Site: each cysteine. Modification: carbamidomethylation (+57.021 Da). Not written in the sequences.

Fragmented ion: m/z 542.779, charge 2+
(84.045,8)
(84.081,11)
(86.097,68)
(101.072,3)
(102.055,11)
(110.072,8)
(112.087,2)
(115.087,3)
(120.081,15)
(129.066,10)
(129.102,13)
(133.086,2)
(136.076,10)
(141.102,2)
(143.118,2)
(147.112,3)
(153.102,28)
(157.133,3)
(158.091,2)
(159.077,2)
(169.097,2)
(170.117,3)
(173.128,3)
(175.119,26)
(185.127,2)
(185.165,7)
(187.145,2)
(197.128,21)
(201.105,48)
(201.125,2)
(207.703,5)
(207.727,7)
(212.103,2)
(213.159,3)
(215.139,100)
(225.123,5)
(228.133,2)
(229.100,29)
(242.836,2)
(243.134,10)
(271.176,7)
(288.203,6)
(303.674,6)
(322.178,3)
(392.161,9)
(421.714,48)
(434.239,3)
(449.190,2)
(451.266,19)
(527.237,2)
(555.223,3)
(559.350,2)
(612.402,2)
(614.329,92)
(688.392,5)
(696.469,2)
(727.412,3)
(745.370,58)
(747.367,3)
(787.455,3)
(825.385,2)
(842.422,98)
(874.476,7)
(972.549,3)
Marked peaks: {"a2": 215.139, "y6": 842.422, "y4": 614.329, "immonium L/I": 86.097, "y5": 745.370, "internal-PM-CO": 201.105, "y6 2+": 421.714, "internal-PM": 229.100, "y1": 175.119, "y3": 451.266, "a1": 102.055, "immonium Y": 136.076, "b2": 243.134, "internal-PMY": 392.161, "immonium E-H2O": 84.045, "y2-NH3": 271.176, "y2": 288.203, "b2-H2O": 225.123, "b3-H2O": 322.178, "y3-NH3": 434.239, "internal-PMYY": 555.223, "immonium R-NH3": 112.087, "y1-NH3": 158.091}
First choice: EIPMYYLR - near certain, 99%
Molecular formula: C51H77N11O13S; Calculated monoisotopic mass: 1083.5423 Da; Share of listed intensity explained: 76%; Cleavages seen: 6 of 7; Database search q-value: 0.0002

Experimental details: The biological source of the sample is Burkholderia sp. H5.7(2011). Sample details: strain: SRS-46; genome: SAMN08567954; material: cells; treatment: uranyl nitrate; dose: 1000 µM uranium; time: 1 day; medium: 4 M medium with 0.04% yeast extract. Digestion of the proteins employed trypsin. Instrument used: Q Exactive.